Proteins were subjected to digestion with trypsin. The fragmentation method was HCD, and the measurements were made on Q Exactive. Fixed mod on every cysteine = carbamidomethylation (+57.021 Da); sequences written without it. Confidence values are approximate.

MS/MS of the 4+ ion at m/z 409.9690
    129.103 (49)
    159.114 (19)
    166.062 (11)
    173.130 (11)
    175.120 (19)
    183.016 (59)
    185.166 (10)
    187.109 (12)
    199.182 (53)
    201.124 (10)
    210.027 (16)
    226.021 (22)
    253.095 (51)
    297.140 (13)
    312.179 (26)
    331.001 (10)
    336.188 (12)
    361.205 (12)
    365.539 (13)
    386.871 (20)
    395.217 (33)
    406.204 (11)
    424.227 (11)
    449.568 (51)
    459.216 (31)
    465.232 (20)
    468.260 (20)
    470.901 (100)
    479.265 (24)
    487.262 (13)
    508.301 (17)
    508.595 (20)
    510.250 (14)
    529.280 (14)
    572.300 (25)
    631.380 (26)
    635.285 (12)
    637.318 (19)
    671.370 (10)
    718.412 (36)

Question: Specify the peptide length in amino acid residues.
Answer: It has 13 residues.

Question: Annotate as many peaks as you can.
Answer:
175.120  y1+ +R
312.179  y2+ +H
459.216  y3+ +M(ox)
572.300  y4+ +L
671.370  y5+ +V
336.188  y5++
465.232  y7++ +EE
529.280  y8++ +K
386.871  y9+++ +T
637.318  y10++ +D
470.901  y11+++ +H
508.595  y12+++ +I
479.265  b4+
395.217  y3-CH4SO+
508.301  y4-CH4SO+
199.182  a2+
253.095  internal HD

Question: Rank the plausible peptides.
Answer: LIHDTKEEVLM(ox)HR
Probability correct: 99%
Next best: none found

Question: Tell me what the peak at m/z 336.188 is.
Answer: m/z 336.188 is labelled y5++, which refers to the last 5 residues (VLMHR), charge 2+.

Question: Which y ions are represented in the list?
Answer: y1, y2, y3, y4, y5, y7, y8, y9, y10, y11 and y12.

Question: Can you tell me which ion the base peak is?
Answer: Ion: y11+++. m/z: 470.901. Corresponds to the last 11 residues (HDTKEEVLMHR), charge 3+.